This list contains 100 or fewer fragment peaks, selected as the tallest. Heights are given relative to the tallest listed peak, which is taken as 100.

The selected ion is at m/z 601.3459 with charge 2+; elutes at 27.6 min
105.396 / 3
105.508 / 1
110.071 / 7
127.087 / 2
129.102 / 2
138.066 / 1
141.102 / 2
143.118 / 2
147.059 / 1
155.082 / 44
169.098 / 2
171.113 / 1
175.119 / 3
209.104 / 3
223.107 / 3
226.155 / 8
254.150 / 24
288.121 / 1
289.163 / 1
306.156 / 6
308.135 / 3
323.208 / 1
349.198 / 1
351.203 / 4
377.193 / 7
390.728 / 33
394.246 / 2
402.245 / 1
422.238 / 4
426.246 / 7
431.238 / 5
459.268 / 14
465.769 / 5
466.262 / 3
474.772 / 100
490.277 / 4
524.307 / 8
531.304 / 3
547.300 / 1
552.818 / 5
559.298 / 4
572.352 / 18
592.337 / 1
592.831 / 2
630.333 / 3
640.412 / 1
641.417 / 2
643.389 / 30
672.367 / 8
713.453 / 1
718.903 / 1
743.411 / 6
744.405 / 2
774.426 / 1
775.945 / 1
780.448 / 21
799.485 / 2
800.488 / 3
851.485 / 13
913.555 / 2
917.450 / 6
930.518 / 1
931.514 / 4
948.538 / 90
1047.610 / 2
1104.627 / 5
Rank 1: PGVPAHAIGLNR [confident]
Theoretical neutral mass: 1200.6727 Da; Error: +3.7 ppm; Intensity explained: 88%; Bonds covered: 11 of 11; Protein match: Glycosyl hydrolase family 32 domain protein (Celly_0406, F0RIB5); Species: Cellulophaga lytica; Cleavage: one end was not made by the enzyme
Identified fragments: 110.071 imm H, 127.087 a2, 141.102 PA-CO internal, 143.118 IG-CO internal, 155.082 b2, 169.098 PA internal, 171.113 IG internal, 175.119 y1, 209.104 AH internal, 226.155 a3, 254.150 b3, 289.163 y2, 306.156 PAH internal, 323.208 a4, 351.203 b4, 377.193 PAHA internal, 390.728 y7++, 394.246 a5, 402.245 y3, 422.238 b5, 426.246 y8++, 459.268 y4, 466.262 y9-NH3++, 474.772 y9++, 490.277 PAHAI internal, 524.307 y10++, 531.304 a6, 547.300 PAHAIG internal, 552.818 y11++, 559.298 b6, 572.352 y5, 592.337 precursor-H2O++, 592.831 precursor-NH3++, 630.333 b7, 643.389 y6, 780.448 y7, 851.485 y8, 931.514 y9-NH3, 948.538 y9, 1047.610 y10, 1104.627 y11

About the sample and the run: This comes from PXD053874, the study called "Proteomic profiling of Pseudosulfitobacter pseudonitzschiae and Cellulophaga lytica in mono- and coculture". The study covers Cellulophaga lytica and Pseudosulfitobacter pseudonitzschiae. The sample: material: cells from agar colonies; medium: RMAR agar (1.2% agar). The protease used was trypsin. Acquisition details: instrument Orbitrap Exploris 480, fragmentation HCD.